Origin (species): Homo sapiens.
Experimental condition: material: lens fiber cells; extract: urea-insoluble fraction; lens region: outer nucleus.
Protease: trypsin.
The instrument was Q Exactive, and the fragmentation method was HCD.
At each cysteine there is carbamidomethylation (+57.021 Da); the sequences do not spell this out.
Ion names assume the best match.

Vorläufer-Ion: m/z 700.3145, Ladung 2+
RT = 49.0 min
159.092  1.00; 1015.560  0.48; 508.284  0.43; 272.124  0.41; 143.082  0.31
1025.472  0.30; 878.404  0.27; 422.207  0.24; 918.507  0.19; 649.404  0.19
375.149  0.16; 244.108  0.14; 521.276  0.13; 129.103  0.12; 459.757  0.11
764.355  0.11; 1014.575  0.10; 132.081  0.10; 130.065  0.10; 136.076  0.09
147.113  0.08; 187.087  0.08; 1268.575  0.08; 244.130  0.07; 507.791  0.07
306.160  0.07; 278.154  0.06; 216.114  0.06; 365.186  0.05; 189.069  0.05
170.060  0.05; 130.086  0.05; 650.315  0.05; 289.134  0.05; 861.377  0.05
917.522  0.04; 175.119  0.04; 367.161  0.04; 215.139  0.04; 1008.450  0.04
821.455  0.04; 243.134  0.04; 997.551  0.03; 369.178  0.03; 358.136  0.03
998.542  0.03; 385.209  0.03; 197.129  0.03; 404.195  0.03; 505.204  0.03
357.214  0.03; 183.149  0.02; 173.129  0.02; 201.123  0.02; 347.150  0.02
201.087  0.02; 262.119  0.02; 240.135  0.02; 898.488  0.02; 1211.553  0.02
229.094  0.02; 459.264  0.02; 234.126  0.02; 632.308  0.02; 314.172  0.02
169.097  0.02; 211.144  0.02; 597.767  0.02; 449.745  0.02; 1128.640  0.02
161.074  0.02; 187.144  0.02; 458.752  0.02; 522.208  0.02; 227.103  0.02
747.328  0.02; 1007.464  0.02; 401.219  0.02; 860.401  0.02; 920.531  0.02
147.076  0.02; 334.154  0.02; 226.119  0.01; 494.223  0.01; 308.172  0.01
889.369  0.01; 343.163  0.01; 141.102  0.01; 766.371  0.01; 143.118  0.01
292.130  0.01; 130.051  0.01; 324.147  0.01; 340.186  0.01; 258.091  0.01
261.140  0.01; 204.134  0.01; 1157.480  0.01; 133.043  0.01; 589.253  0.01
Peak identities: 147.113 is y1, 278.154 is y2, 365.186 is y3, 422.207 is y4, 521.276 is y5, 650.315 is y6, 764.355 is y7, 878.404 is y8, 1025.472 is y9, 1211.553 is y10, 1268.575 is y11, 189.069 is b2, 375.149 is b3, 129.103 is y1-H2O, 130.086 is y1-NH3, 404.195 is y4-H2O, 632.308 is y6-H2O, 747.328 is y7-NH3, 860.401 is y8-H2O, 861.377 is y8-NH3, 1007.464 is y9-H2O, 1008.450 is y9-NH3, 597.767 is y10-NH3^2, 161.074 is a2, 347.150 is a3, 226.119 is int(VGS-H2O), 244.130 is int(VGS), 343.163 is int(NEV), 358.136 is int(NNE), 505.204 is int(FNNE), 159.092 is immonium W
Best candidate: MGWFNNEVGSMK, 0.99
Mods: none; Precursor error: +6.0 ppm; Cleavages seen: 11 of 11; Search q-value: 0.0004; Precursor neutral mass: 1398.614 Da; Order taken from the database: none